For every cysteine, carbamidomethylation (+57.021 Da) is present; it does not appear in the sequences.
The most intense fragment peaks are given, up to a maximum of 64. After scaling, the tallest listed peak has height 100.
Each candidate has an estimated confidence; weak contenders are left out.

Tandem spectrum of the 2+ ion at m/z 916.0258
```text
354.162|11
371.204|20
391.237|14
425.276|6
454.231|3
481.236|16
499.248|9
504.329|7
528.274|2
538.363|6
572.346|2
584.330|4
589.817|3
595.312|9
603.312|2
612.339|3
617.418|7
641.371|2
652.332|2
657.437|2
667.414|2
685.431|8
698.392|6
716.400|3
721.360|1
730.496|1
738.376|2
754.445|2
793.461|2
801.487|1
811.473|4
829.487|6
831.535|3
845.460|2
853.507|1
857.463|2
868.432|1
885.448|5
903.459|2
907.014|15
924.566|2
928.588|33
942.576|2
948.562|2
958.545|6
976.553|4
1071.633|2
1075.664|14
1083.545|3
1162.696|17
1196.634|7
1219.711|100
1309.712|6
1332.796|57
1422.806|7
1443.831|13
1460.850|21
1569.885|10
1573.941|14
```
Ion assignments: [(391.237, "y(3)"), (730.496, "y(6)"), (831.535, "y(7)"), (928.588, "y(8)"), (1075.664, "y(9)"), (1162.696, "y(10)"), (1219.711, "y(11)"), (1332.796, "y(12)"), (1460.850, "y(13)"), (1573.941, "y(14)"), (499.248, "b(4)"), (612.339, "b(5)"), (903.459, "b(8)"), (1443.831, "y(13)-NH3"), (354.162, "b(3)-NH3"), (481.236, "b(4)-H2O"), (595.312, "b(5)-NH3"), (652.332, "b(6)-NH3"), (738.376, "b(7)-H2O"), (885.448, "b(8)-H2O"), (1083.545, "b(10)-H2O"), (1196.634, "b(11)-H2O"), (1309.712, "b(12)-H2O"), (1422.806, "b(13)-H2O"), (1569.885, "b(14)-H2O"), (907.014, "p-H2O^2+"), (425.276, "internal-PTIL"), (538.363, "internal-PTILL"), (685.431, "internal-PTILLF")]
Candidate: QELQLGSFPTILLFPK
Reliability: 0.99
Other contenders: none
Chemical formula: C88H139N19O23
Bond coverage: 10 of 15
Observed mass: 1830.037 Da
Residues the ladder does not order: Q1-E2, F14-K16

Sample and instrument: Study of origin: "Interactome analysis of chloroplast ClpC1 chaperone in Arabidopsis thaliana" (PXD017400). In terms of species, the sample is from Arabidopsis thaliana. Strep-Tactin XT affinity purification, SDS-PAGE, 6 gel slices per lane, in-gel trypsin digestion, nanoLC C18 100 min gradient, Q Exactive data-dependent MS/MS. Sample details: material: rosette leaf, StrepTactin affinity eluate. Digestion: trypsin. The instrument was Q Exactive.